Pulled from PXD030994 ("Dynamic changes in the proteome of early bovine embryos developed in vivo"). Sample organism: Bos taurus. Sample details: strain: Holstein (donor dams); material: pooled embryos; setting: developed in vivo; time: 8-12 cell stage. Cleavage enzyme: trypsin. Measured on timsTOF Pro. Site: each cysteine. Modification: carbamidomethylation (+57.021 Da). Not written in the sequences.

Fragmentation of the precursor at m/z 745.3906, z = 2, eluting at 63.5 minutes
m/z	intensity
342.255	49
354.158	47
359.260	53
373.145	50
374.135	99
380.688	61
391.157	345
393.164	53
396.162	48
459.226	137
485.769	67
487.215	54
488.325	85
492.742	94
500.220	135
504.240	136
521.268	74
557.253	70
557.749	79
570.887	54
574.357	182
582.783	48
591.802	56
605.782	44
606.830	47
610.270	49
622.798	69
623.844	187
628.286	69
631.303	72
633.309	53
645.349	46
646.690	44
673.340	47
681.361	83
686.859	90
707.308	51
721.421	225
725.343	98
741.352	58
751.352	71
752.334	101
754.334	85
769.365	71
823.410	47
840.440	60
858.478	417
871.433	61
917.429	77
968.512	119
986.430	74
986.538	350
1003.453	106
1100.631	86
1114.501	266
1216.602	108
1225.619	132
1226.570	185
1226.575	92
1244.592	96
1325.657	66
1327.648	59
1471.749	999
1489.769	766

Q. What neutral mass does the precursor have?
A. By the relation M = (m/z − 1.00728) × 2, M is 1488.767 Da.

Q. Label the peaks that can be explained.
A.
359.260	y3+
373.145	b3-H2O+
374.135	b3-NH3+
391.157	b3+
487.215	b4-NH3+
500.220	internal-QHFS
504.240	b4+
557.253	b9-H2O++
557.749	b9-NH3++
574.357	y5+
622.798	b10++
623.844	y10++
681.361	y11++
721.421	y6+
751.352	b6-H2O+
752.334	b6-NH3+
769.365	b6+
858.478	y7+
968.512	y8-H2O+
986.430	b8-NH3+
986.538	y8+
1003.453	b8+
1114.501	b9-NH3+
1216.602	a10+
1226.575	b10-H2O+
1244.592	b10+
1325.657	b11-H2O+
1489.769	precursor+

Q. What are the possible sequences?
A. QDFIQHFSQIVK
Match confidence: 99%
Alternative assignments: nothing close

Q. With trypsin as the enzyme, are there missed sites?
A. No missed cleavages.

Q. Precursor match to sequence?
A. The expected m/z is 745.3935, making the error -3.9 ppm.

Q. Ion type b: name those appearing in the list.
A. b3, b4, b6, b8 and b10.